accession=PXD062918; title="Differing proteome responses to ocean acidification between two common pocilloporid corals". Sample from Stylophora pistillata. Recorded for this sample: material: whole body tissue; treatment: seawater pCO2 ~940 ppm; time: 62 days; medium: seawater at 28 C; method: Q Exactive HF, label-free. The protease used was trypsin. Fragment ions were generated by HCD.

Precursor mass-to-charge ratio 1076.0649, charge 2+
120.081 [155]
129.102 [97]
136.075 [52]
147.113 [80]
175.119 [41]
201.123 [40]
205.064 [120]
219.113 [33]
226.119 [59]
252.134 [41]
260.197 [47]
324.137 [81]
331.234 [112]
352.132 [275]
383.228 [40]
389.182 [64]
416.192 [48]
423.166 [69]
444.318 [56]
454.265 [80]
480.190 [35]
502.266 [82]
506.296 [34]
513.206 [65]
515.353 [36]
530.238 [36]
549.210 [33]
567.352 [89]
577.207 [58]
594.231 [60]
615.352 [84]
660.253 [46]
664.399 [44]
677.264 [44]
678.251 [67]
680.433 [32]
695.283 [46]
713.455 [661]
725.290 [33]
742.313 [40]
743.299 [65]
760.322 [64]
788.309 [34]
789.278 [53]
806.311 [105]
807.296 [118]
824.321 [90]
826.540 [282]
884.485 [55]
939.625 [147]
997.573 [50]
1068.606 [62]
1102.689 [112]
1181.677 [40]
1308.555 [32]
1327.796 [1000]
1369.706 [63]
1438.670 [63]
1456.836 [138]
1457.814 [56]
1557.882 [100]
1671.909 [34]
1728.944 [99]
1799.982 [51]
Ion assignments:
immonium F 120.081
y1-H2O 129.102
immonium Y 136.075
y1 147.113
b2 205.064
int(FA) 219.113
int(PQ) 226.119
y2 260.197
a3 324.137
y3 331.234
b3 352.132
int(LPTA) 383.228
int(PQY) 389.182
b5-CH4SO 416.192
b4 423.166
y4 444.318
int(PTAIA) 454.265
b5 480.190
int(PQYI) 502.266
y5 515.353
b6-CH4SO 530.238
int(PTAIAI) 567.352
b6-NH3 577.207
b6 594.231
int(PQYIL) 615.352
y12++ 664.399
b7-H2O 677.264
b7-NH3 678.251
b7 695.283
y7 713.455
b8-CH4SO 760.322
b8-H2O 806.311
b8-NH3 807.296
b8 824.321
y8 826.540
y9 939.625
y10 1102.689
b12-NH3 1308.555
y12 1327.796
b13 1438.670
y13 1456.836
y14 1557.882
y15 1671.909
y16 1728.944
y17 1799.982
Shortlist:
* M[+15.9949]GFAGNTEPQYILPTAIAIK [0.99]
Mods: oxidation on M1
Elemental formula: C98H155N23O29S
Calculated mass: 2150.1082 Da
Share of listed intensity explained: 86%
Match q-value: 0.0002
Source protein: Actin-related protein 3 (Actr3, A0A2B4SC49)
Protein positions: 19-38
Species: Stylophora pistillata
Residues whose order the peaks leave open: M1-G2, P9-Q10, P14-T15